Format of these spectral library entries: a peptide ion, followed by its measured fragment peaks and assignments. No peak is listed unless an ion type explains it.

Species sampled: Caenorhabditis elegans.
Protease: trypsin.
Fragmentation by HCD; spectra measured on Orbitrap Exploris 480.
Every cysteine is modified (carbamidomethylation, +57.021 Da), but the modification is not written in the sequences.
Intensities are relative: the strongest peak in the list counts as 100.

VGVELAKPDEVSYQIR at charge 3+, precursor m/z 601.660
129.102 86 a2
136.075 13 Imm-Y
157.097 34 b2
200.138 30 internal AK
286.137 20 internal GVE
553.769 15 y9^2
579.315 12 y4
617.822 13 y10^2
653.337 17 y11^2
666.352 28 y5
709.885 28 y12^2
765.400 20 y13-H2O^2
774.408 19 y13^2
852.443 35 y15^2
1106.550 100 y9
Estimated confidence: 99%

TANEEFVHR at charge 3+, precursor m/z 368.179
120.080 27 Imm-F
145.096 100 a2
158.091 3 y1-NH3
173.091 20 b2
175.118 31 y1
186.086 11 internal AN
216.096 15 internal NE-CO
226.082 7 internal NE-H2O
244.092 19 internal NE
259.090 4 internal EE
279.659 7 y4^2
295.149 4 y2-NH3
312.176 41 y2
335.175 9 y5-H2O^2
373.134 9 internal NEE
399.696 12 y6-H2O^2
408.701 5 y6^2
411.244 28 y3
457.212 7 y7-NH3^2
465.724 5 y7^2
492.733 5 y8-NH3^2
558.313 47 y4
669.343 4 y5-H2O
687.356 36 y5
816.390 15 y6
Estimated confidence: 99%